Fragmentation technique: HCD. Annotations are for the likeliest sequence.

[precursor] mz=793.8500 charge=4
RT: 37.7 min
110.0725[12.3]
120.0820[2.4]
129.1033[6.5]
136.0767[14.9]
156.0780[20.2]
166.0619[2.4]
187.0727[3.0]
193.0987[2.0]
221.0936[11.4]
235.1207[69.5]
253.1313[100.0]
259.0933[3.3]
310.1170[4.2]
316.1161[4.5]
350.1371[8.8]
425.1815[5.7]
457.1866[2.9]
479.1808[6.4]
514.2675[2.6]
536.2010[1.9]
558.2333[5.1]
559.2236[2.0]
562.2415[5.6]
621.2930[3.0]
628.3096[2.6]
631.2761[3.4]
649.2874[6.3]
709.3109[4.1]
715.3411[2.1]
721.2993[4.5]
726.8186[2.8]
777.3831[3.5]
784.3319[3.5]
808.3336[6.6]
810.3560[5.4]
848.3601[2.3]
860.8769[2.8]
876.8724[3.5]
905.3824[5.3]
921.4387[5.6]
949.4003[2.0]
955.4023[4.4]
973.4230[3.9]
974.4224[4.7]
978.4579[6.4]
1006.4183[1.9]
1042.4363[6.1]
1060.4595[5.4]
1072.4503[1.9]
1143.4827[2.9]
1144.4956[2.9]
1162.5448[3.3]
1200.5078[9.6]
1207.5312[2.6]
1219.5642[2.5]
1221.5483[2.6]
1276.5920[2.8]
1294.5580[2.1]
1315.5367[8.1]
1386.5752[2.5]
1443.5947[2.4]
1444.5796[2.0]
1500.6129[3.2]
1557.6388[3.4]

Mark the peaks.
156.0780 -> y1 +H | 253.1313 -> y2 +P | 425.1815 -> y4 +GD | 562.2415 -> y5 +H | 709.3109 -> y6 +F | 810.3560 -> y7 +T | 973.4230 -> y8 +Y | 1060.4595 -> y9 +S | 1207.5312 -> y10 +F | 1294.5580 -> y11 +S | 726.8186 -> y13^2+ +GT | 784.3319 -> y14^2+ +N(+0.98) | 848.3601 -> y16^2+ +GA | 876.8724 -> y17^2+ +G | 905.3824 -> y18^2+ +G | 221.0936 -> b2 +YG | 350.1371 -> b3 +E | 479.1808 -> b4 +E | 536.2010 -> b5 +G | 649.2874 -> b6 +L | 777.3831 -> b7 +K | 921.4387 -> b9 +GS | 978.4579 -> b10 +G | 1162.5448 -> b12 +PS | 1219.5642 -> b13 +G | 1276.5920 -> b14 +G | 860.8769 -> b20^2+ | 235.1207 -> y2-18 | 1042.4363 -> y9-18 | 631.2761 -> b6-18 | 974.4224 -> b23-18^2+ | 193.0987 -> a2 | 621.2930 -> a6 | 187.0727 -> int(GE) | 259.0933 -> int(EE) | 310.1170 -> int(HGD) | 316.1161 -> int(GEE) | 457.1866 -> int(FHGD) | 110.0725 -> immonium H | 120.0820 -> immonium F | 136.0767 -> immonium Y

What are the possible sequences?
YGEEGLKGSGPSGGSGGGAN(+0.98)GTSFSYTFHGDPH
P(correct): 0.99
Could also be: none close